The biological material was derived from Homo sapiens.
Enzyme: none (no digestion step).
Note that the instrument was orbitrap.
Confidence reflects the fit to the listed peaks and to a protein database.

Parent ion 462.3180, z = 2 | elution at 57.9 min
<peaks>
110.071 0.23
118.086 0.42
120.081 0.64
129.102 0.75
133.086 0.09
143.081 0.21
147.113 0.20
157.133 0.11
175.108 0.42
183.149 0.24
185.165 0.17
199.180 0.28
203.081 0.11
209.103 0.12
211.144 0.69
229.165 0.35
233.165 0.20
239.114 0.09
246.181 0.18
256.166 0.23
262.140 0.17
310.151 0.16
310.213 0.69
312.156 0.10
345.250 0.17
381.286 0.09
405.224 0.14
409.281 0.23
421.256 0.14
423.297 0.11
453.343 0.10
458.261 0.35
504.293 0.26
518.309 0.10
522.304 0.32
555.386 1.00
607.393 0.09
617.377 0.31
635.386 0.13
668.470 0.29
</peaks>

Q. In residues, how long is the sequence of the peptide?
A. The peptide is 9 residues long.

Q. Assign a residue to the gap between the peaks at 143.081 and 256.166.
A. The spacing of 113.085 matches leucine or isoleucine (L/I), whose residue mass is 113.084.

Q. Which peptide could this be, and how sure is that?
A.
* AAIIPLVVK, 85%
* AALIPLVVK, 15%

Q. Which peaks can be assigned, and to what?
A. 129.102 is y1-H2O | 143.081 is b2 | 147.113 is y1 | 246.181 is y2 | 256.166 is b3 | 310.213 is int(PLV) | 345.250 is y3 | 409.281 is int(PLVV) | 423.297 is int(IPLV) | 555.386 is y5 | 668.470 is y6

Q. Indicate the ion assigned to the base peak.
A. The peak at m/z 555.386 is y5: the last 5 residues (PLVVK), charge 1+.

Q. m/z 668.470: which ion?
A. m/z 668.470 is assigned as y6, that is, the last 6 residues (IPLVVK), charge 1+.